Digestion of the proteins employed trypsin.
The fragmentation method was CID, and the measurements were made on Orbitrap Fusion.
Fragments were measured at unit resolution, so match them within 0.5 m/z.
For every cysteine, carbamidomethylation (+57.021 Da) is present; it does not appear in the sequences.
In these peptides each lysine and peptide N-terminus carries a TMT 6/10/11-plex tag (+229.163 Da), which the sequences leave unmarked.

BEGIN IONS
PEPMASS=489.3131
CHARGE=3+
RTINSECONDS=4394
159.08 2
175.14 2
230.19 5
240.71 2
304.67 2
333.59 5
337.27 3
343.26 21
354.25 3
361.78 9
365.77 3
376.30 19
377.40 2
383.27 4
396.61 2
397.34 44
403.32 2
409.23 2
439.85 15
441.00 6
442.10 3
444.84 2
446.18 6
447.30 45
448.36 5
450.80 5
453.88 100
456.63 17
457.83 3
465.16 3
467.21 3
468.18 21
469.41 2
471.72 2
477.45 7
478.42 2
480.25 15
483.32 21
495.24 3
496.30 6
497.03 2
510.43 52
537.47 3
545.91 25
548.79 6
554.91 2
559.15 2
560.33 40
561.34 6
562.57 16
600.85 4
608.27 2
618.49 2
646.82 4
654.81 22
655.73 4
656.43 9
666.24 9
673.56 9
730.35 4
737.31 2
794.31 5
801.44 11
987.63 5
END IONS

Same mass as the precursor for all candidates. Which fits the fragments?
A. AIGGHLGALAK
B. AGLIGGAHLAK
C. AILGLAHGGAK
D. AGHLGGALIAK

AGHLGGALIAK, option D. Matched b and y ions by option: 10 for A, 9 for B, 6 for C and 16 for D.

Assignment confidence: near certain, 99%
Annotation: 361.78 (b6++), 376.30 (y1), 377.40 (y1 isotope), 397.34 (b7++), 447.30 (y2), 448.36 (y2 isotope), 453.88 (b8++), 467.21 (a3), 483.32 (precursor-H2O+++), 495.24 (b3), 510.43 (b9++), 545.91 (b10++), 554.91 (y9++), 560.33 (y3), 561.34 (y3 isotope), 608.27 (b4), 656.43 (y4-NH3), 673.56 (y4), 801.44 (y6)